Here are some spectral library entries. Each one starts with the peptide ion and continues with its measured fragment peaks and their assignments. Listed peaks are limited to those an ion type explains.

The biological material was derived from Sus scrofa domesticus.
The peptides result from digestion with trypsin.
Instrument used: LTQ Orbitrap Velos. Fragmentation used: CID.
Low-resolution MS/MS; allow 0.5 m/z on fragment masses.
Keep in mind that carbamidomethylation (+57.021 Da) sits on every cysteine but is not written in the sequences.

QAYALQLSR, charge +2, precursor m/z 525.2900
175.14 = 12 (y1),
182.10 = 42 (b2-H2O),
262.31 = 46 (y2),
346.20 = 42 (b3-NH3),
363.20 = 15 (b3),
375.42 = 75 (y3),
416.31 = 41 (b4-H2O),
503.37 = 25 (y4),
616.47 = 100 (y5),
617.39 = 7 (y5 iso1),
657.42 = 17 (b6-H2O),
670.51 = 7 (y6-NH3),
687.60 = 86 (y6),
850.54 = 98 (y7),
875.59 = 10 (b8)
Conf.: almost certain, 99%

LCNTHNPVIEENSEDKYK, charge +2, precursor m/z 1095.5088
310.26 = 14 (y2),
461.21 = 7 (a4),
536.40 = 12 (y4-NH3),
598.29 = 16 (a5),
626.24 = 43 (b5),
712.35 = 6 (a6),
723.47 = 16 (b6-NH3),
740.35 = 42 (b6),
769.27 = 14 (y6),
782.98 = 22 (y13++),
820.31 = 15 (b7-NH3),
883.45 = 10 (y7),
884.51 = 6 (y7 iso1),
936.68 = 20 (b8),
937.60 = 9 (b8 iso1),
994.45 = 10 (y8-H2O),
1012.53 = 27 (y8),
1013.69 = 32 (b17-H2O++),
1022.66 = 52 (b17++),
1049.54 = 8 (b9),
1124.57 = 12 (y9-NH3),
1141.65 = 27 (y9),
1142.65 = 10 (y9 iso1),
1307.72 = 6 (b11),
1403.60 = 8 (b12-H2O),
1421.73 = 12 (b12),
1450.76 = 100 (y12),
1451.74 = 44 (y12 iso1),
1547.68 = 9 (y13-NH3),
1564.73 = 38 (y13),
1565.85 = 25 (y13 iso1),
1752.95 = 12 (b15)
Conf.: almost certain, 99%

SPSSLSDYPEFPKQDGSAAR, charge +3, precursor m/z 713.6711
341.18 = 3 (b4-H2O),
454.28 = 5 (b5-H2O),
461.32 = 11 (y5),
462.38 = 4 (y5 iso1),
472.28 = 2 (b5),
538.97 = 18 (y10++),
576.40 = 5 (y6),
646.55 = 9 (y18-H2O+++ or a7),
652.05 = 31 (y12++),
674.33 = 3 (b7),
684.92 = 28 (y19+++),
733.58 = 42 (y13++),
791.16 = 33 (y14++),
834.66 = 100 (y15++),
891.20 = 30 (y16++),
929.57 = 7 (y9),
930.56 = 4 (y9 iso1),
934.70 = 23 (y17++),
978.26 = 27 (y18++),
1063.45 = 2 (b10),
1210.58 = 2 (b11)
Conf.: almost certain, 99%

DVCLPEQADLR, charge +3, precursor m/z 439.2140
215.27 = 33 (b2),
288.24 = 54 (y2),
366.30 = 31 (y6++),
375.29 = 35 (b3),
386.30 = 17 (y3-NH3),
403.34 = 56 (y3),
414.90 = 44 (y7++),
471.35 = 48 (y8++),
474.35 = 100 (y4),
488.32 = 51 (b4),
551.18 = 74 (y9++),
585.47 = 54 (b5),
602.44 = 72 (y5)
Conf.: almost certain, 99%